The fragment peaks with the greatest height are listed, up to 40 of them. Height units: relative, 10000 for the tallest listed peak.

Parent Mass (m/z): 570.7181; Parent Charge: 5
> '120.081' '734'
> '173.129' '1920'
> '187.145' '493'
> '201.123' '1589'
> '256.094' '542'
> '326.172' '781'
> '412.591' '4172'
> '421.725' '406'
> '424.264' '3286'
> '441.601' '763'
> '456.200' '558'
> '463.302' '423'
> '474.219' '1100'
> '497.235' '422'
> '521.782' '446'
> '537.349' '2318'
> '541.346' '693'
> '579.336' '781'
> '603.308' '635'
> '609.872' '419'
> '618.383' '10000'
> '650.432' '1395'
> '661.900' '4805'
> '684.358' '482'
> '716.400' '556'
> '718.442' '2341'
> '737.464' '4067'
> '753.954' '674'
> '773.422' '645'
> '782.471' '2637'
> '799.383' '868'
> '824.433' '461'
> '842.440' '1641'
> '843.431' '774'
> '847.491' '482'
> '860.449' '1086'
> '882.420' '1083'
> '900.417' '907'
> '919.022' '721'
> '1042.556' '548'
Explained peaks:
463.302: y8++
618.383: y12++
412.591: y12+++
661.900: y13++ +S
441.601: y13+++
718.442: y14++ +L
753.954: y15++ +A
782.471: y16++ +G
919.022: y19++ +GSE
201.123: b2 +VT
474.219: b5 +ASD
684.358: b7 +PL
799.383: b8 +D
609.872: y12-NH3++
882.420: b9-H2O
173.129: a2
326.172: internal DPL
Ranked matches:
  VTASDPLDTLGSEGALSPGGVASLLRLPR | high
Calculated mass: 2848.5294 Da; Precursor error: +8.6 ppm; Matched intensity: 59%; Backbone bonds with an ion: 11 of 28; Precursor neutral mass: 2848.554 Da

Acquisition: Organism(s): Homo sapiens. Proteome characterization of organ-confined prostate tumors and adjacent non-malignant prostate tissue from formalin-fixed paraffin-embedded radical prostatectomy specimens. This part holds six samples, each fractionated into six strong anion exchange fractions and quantified against a super-SILAC spike-in standard. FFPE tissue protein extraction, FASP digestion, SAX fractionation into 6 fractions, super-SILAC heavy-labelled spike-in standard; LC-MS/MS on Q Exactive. Sample conditions: material: prostate tissue, FFPE radical prostatectomy; extract: whole cell protein extract, FASP digest; method: super-SILAC spike-in, SAX fractionation, Q Exactive. The peptides result from digestion with trypsin. Frag. method: HCD.